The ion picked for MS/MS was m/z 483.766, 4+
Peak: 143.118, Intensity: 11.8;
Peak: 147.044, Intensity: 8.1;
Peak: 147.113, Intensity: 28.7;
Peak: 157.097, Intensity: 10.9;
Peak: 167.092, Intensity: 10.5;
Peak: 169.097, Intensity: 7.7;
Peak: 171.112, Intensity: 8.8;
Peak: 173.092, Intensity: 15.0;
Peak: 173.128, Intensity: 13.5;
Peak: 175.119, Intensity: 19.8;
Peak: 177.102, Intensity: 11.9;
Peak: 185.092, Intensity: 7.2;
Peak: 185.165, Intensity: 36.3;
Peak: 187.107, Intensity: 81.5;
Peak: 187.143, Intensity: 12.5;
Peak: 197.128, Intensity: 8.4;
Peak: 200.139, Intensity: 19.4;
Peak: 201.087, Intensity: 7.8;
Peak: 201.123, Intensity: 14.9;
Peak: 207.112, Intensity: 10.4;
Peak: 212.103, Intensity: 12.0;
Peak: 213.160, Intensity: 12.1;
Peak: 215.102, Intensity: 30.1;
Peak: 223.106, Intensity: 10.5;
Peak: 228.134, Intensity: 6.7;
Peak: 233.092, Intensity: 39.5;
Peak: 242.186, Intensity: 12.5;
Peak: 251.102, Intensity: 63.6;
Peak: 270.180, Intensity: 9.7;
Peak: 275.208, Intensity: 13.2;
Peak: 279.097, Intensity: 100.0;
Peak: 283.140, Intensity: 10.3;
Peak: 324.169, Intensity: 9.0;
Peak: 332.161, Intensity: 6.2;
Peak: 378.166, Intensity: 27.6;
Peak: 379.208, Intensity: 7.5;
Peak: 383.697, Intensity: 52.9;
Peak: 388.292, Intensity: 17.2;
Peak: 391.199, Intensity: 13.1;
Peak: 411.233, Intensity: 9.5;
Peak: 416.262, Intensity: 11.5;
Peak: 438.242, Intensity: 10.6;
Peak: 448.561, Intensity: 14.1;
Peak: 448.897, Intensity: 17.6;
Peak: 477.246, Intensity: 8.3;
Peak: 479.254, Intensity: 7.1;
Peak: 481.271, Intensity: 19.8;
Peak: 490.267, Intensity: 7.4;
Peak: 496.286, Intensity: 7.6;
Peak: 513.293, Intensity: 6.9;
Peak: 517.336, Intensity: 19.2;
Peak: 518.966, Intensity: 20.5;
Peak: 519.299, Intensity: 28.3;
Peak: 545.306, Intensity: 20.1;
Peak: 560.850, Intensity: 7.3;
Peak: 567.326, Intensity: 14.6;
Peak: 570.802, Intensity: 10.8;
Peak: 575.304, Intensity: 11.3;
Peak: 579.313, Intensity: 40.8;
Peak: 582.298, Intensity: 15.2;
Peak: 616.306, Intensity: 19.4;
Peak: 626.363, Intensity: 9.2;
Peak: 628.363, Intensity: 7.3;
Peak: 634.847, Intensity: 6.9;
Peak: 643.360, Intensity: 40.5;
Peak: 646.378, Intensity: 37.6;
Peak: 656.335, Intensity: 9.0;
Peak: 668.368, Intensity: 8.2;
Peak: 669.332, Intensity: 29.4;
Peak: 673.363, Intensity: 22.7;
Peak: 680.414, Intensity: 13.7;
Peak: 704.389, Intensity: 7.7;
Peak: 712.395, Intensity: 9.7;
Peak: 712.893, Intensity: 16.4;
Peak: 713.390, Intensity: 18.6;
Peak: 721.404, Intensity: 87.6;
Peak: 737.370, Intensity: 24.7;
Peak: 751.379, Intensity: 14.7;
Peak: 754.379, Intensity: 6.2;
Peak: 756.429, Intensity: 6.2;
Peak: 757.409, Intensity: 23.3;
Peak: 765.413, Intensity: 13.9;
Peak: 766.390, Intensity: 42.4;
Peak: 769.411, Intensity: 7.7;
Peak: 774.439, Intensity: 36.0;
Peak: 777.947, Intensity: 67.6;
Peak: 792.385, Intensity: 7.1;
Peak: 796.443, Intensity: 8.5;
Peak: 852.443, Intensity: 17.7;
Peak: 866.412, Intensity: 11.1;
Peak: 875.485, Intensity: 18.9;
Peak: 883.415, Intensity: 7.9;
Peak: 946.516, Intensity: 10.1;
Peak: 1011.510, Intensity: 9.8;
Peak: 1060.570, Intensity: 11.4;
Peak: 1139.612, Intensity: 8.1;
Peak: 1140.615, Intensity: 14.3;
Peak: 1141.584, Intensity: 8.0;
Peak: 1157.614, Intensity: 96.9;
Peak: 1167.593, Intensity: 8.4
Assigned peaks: 143.118 is internal LG-CO, 147.113 is y1+, 157.097 is internal GV, 171.112 is internal LG, 173.092 is internal AT, 185.165 is internal VL-CO, 187.107 is internal DV-CO, 212.103 is internal PN, 213.160 is internal VL, 215.102 is internal DV, 242.186 is internal LK, 251.102 is a2+, 270.180 is internal VLG, 275.208 is y2+, 279.097 is b2+, 283.140 is internal PNA, 378.166 is b3+, 379.208 is y6-NH3++, 388.292 is y3+, 411.233 is internal KPNA, 438.242 is y7++, 481.271 is y13+++, 517.336 is y4+, 518.966 is y14+++, 519.299 is y14+++ 13C, 570.802 is b11-H2O++, 579.313 is y10++, 628.363 is y5-H2O+, 643.360 is y11++, 646.378 is y5+, 712.395 is y13-H2O++, 712.893 is y13-NH3++, 713.390 is y13-NH3++ 13C, 721.404 is y13++, 756.429 is y6-H2O+, 757.409 is y6-NH3+, 774.439 is y6+, 777.947 is y14++, 875.485 is y7+, 946.516 is y8+, 1060.570 is y9+, 1139.612 is y10-H2O+, 1140.615 is b11-H2O+, 1141.584 is b11-NH3+, 1157.614 is y10+
Ranking:
- YDVLGVKPNATQEELKK	high, 99%
Elemental formula: C86H142N22O28 | Bond coverage: 14 of 16 | From protein: DnaJ homolog subfamily A member 1 (DNAJA1, P31689) | Organism: Homo sapiens | Order not fixed by the main ion series: Y1-D2, G5-V6

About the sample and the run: The biological material was derived from Homo sapiens. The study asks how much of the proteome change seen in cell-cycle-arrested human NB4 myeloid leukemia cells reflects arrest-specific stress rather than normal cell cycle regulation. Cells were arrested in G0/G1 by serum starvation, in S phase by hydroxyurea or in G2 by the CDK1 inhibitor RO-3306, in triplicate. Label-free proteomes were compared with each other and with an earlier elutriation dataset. Conditions of this sample: strain: NB4; material: cells; medium: RPMI-1640; method: label-free nanoLC-MS/MS, Q Exactive, Top10 HCD. The fragments were produced by HCD.